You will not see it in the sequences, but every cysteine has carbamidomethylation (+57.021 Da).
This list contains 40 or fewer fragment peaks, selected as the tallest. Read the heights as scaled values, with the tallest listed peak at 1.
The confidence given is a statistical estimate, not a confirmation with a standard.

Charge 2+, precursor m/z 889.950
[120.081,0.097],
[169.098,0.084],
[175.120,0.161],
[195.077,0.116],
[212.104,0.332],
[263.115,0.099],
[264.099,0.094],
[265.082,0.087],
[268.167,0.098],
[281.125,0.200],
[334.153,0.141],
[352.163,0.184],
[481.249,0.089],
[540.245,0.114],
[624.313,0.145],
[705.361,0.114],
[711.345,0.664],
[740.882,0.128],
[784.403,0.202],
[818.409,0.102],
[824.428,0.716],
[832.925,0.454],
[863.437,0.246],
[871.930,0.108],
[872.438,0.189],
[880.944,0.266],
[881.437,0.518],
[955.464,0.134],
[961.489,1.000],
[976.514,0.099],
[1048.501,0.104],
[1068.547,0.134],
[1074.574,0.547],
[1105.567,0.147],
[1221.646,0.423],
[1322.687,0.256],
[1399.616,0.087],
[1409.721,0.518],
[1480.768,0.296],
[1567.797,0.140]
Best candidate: NPSASTFLHLSTNSFR
Chance of being right: 99%
Chemical formula: C78H119N23O25 | Explained intensity: 84% | Species: Homo sapiens | Residues whose order the peaks leave open: T12-F15
Annotation: 120.08 immonium F, 175.12 y1, 195.08 b2-NH3, 212.10 b2, 281.13 b3-H2O, 352.16 b4-H2O, 481.25 y8²⁺, 540.25 b6-H2O, 624.31 y5, 705.36 y12²⁺, 711.35 y6, 740.88 y13²⁺, 784.40 y14²⁺, 818.41 b8, 824.43 y7, 832.93 y15²⁺, 880.94 precursor-H2O²⁺, 881.44 precursor-NH3²⁺, 955.46 b9, 961.49 y8, 1068.55 b10, 1074.57 y9, 1221.65 y10, 1322.69 y11, 1409.72 y12, 1480.77 y13, 1567.80 y14

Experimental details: The analysed material came from Homo sapiens. Digestion was done with trypsin. Fragmentation method: HCD.